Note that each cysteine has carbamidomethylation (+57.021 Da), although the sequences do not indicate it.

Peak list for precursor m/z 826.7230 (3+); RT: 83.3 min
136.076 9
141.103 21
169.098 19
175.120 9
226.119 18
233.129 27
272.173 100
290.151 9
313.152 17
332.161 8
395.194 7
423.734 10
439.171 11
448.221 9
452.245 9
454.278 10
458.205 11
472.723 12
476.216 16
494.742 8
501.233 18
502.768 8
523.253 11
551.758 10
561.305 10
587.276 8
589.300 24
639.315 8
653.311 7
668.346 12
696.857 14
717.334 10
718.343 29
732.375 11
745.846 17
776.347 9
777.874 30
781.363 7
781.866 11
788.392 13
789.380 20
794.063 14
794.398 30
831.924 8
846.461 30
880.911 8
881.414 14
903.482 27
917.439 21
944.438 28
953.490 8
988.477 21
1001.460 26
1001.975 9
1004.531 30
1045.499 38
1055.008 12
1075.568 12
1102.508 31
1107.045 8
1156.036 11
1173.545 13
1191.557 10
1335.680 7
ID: PAGSYLEAQAGPYATGPASHIS[Phospho]PR - very strong
Molecular formula: C106H161N30O37P
Precursor mass error: +3.8 ppm
Share of listed intensity explained: 85%
Bonds covered: 18 of 23
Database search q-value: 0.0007
Ions assigned:
- imm Y, 136.076
- a2, 141.103
- b2, 169.098
- y1, 175.120
- b3, 226.119
- y2, 272.173
- b4, 313.152
- internal-PYA, 332.161
- y8-H3PO4 2+, 423.734
- y3, 439.171
- a5, 448.221
- y9-H3PO4 2+, 452.245
- y4-H3PO4, 454.278
- b5-H2O, 458.205
- y8 2+, 472.723
- b5, 476.216
- y9 2+, 501.233
- y10-H3PO4 2+, 502.768
- y10 2+, 551.758
- a6, 561.305
- y11 2+, 587.276
- b6, 589.300
- y13-H3PO4 2+, 668.346
- y14-H3PO4 2+, 696.857
- y13 2+, 717.334
- b7, 718.343
- y15-H3PO4 2+, 732.375
- y14 2+, 745.846
- y6, 776.347
- y15 2+, 781.363
- y15 2+ 13C, 781.866
- b8, 789.380
- precursor-H3PO4 3+, 794.063
- precursor-H3PO4 3+ 13C, 794.398
- y17-H3PO4 2+, 831.924
- y8-H3PO4, 846.461
- y17 2+, 880.911
- y17 2+ 13C, 881.414
- y9-H3PO4, 903.482
- b9, 917.439
- y8, 944.438
- b10, 988.477
- y9, 1001.460
- y19 2+, 1001.975
- y10-H3PO4, 1004.531
- b11, 1045.499
- b22-H3PO4 2+, 1055.008
- y11-H3PO4, 1075.568
- y10, 1102.508
- y11, 1173.545
- y13-H3PO4, 1335.680

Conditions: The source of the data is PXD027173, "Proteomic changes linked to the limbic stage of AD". Sampled organism(s): Homo sapiens. The sample: material: brain tissue, perirhinal cortex; clinical group: Alzheimer's disease (Braak stage III-IV); extract: Fe(III)-IMAC phosphopeptide enrichment. The enzyme used for digestion was trypsin. Tandem mass spectra were obtained on Q Exactive HF by means of HCD fragmentation.